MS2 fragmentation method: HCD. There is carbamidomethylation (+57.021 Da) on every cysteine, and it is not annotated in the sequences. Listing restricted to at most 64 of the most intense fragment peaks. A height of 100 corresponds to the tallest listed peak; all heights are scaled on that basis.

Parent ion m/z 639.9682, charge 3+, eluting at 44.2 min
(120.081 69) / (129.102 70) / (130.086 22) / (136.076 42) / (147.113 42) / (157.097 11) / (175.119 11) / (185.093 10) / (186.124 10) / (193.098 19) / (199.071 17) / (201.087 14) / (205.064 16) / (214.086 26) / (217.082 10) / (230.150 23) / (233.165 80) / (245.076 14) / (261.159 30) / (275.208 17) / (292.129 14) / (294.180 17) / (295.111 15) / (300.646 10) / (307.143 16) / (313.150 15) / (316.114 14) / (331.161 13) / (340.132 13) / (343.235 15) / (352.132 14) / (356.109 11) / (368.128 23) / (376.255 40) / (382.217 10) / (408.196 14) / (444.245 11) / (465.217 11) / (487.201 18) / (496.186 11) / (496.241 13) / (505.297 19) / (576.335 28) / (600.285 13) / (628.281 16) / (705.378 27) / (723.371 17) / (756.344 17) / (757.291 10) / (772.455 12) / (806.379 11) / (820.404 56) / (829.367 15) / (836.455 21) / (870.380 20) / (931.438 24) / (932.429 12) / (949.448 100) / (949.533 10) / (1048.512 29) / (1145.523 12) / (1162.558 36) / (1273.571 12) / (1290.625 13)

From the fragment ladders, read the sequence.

Given a precursor m/z of 639.9682 and a charge of 3+, the neutral mass equals 1916.883 Da.

The y series is read from the C-terminus and starts from water plus a proton (19.018):
y1 147.113: +128.095 = K
y2 275.208: +128.095 = K
y3 376.255: +101.047 = T
y4 505.297: +129.042 = E
y5 576.335: +71.038 = A
y6 705.378: +129.043 = E
y7 820.404: +115.026 = D
y8 949.448: +129.044 = E
y9 1048.512: +99.064 = V
y10 1162.558: +114.046 = N
y11 1290.625: +128.067 = Q
Step from the last y ion to MH+: 627.27 = a gap, not read here

The b series goes from the N-terminus, and its starting value is a proton (1.007):
b2 261.159: +260.152 = maybe F + L/I; order not shown
b3 408.196: +147.037 = M(+15.99)
b4 465.217: +57.021 = G
b5 628.281: +163.064 = Y
b6 756.344: +128.063 = Q
b7 870.380: +114.036 = N

What the steps support is (260.152 Da)M[+15.9949]GYQNVEDEAETKK; they leave the rest open.

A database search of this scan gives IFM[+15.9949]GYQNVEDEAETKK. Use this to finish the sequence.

260.152 = IF (calculated 260.152)
Its calculated mass is 1916.883 Da, and the precursor gives 1916.883.

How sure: near certain
Fragment annotation:
| m/z | ion |
|---|---|
| 147.113 | y1 |
| 275.208 | y2 |
| 376.255 | y3 |
| 505.297 | y4 |
| 576.335 | y5 |
| 705.378 | y6 |
| 820.404 | y7 |
| 949.448 | y8 |
| 1048.512 | y9 |
| 1162.558 | y10 |
| 1290.625 | y11 |
| 829.367 | y14++ |
| 261.159 | b2 |
| 408.196 | b3 |
| 465.217 | b4 |
| 628.281 | b5 |
| 756.344 | b6 |
| 870.380 | b7 |
| 129.102 | y1-H2O |
| 130.086 | y1-NH3 |
| 931.438 | y8-H2O |
| 932.429 | y8-NH3 |
| 1145.523 | y10-NH3 |
| 806.379 | b7-CH4SO |
| 233.165 | a2 |
| 600.285 | a5 |
| 201.087 | EA internal |
| 205.064 | M[+15.9949]G internal |
| 217.082 | ED-CO internal |
| 230.150 | TK internal |
| 245.076 | ED internal |
| 292.129 | YQ internal |
| 295.111 | FM[+15.9949] internal |
| 316.114 | DEA internal |
| 352.132 | FM[+15.9949]G internal |
| 368.128 | M[+15.9949]GY internal |
| 496.186 | M[+15.9949]GYQ internal |
| 120.081 | imm F |
| 136.076 | imm Y |